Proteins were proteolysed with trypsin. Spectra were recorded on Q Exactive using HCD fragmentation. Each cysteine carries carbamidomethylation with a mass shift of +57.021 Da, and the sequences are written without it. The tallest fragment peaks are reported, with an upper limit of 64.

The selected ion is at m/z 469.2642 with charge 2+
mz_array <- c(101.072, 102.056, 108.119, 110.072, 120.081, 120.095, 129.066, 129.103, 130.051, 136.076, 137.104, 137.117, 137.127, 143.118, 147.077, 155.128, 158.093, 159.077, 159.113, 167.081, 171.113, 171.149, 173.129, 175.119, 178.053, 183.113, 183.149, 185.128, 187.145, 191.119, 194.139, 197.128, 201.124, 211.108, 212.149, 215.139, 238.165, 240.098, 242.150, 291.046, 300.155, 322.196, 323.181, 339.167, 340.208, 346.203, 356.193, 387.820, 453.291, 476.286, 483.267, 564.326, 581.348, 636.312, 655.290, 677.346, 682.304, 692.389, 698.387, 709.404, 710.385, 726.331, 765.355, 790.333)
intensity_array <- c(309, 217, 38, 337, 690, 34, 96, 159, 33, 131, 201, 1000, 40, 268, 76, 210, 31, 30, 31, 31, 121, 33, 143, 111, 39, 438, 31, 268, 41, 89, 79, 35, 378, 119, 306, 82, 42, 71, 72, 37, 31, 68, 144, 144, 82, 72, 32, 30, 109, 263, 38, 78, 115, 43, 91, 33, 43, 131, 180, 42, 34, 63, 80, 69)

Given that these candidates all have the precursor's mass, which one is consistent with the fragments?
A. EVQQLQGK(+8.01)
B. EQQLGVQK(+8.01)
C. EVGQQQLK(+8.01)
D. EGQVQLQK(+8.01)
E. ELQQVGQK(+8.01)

A fits best. A count of matched b and y ions gives 6 for A, 1 for B, 2 for C, 1 for D and 2 for E.

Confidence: high
Peaks accounted for:
  155.128 y(1)
  212.149 y(2)
  340.208 y(3)
  453.291 y(4)
  581.348 y(5)
  709.404 y(6)
  137.117 y(1)-H2O
  194.139 y(2)-H2O
  322.196 y(3)-H2O
  323.181 y(3)-NH3
  564.326 y(5)-NH3
  692.389 y(6)-NH3
  211.108 b(2)-H2O
  339.167 b(3)-H2O
  102.056 a(1)
  201.124 a(2)
  356.193 int(VQQ)
  101.072 imm(Q)